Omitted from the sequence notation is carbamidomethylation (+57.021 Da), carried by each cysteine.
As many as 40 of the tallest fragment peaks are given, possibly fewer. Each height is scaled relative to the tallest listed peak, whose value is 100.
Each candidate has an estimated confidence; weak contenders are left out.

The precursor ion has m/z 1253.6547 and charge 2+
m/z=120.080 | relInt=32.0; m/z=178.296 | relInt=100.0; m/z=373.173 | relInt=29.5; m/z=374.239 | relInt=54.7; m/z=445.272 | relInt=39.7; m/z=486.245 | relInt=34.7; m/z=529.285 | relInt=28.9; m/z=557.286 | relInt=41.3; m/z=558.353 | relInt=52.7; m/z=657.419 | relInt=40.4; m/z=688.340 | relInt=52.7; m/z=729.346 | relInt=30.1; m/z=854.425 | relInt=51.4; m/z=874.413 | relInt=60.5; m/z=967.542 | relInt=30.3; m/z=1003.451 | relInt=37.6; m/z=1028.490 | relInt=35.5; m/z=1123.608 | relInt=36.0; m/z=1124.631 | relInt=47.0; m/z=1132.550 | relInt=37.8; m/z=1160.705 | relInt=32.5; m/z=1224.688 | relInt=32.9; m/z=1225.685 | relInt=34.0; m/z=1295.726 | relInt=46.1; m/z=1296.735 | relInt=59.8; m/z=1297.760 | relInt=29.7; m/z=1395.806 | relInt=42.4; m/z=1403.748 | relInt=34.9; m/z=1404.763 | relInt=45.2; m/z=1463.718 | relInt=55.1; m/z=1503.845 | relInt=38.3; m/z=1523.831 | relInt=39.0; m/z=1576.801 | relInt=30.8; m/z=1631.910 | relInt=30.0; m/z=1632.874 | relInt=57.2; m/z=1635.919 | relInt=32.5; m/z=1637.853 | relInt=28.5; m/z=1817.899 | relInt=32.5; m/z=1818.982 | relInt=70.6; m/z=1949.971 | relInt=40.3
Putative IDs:
- KEDIAMWEVN(+0.98)EAFSVVVLANIK, probability 95%
PTMs: deamidation on N10; Precursor error: +4.9 ppm; Intensity explained: 43%; Backbone bonds with an ion: 11 of 21; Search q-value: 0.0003; Organism: Mus musculus; Residues whose order the peaks leave open: K1-D3, I4-A5, N10-E11, A12-V16, N20-K22
Peaks accounted for: imm. F = 120.08 | b3 = 373.17 | y3 = 374.24 | y4 = 445.27 | b5 = 557.29 | y5 = 558.35 | y6 = 657.42 | b6 = 688.34 | b7 = 874.41 | b8 = 1003.45 | y11 = 1160.71 | y13 = 1404.76 | y14 = 1503.85 | y15 = 1632.87 | y16 = 1818.98 | y17 = 1949.97

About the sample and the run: The sample originates from Mus musculus. Experimental condition: material: liver; extract: carbamyl-lysine peptide immunoenrichment. Digestion of the proteins employed trypsin. Precursors were fragmented using HCD; instrument: Orbitrap Fusion Lumos.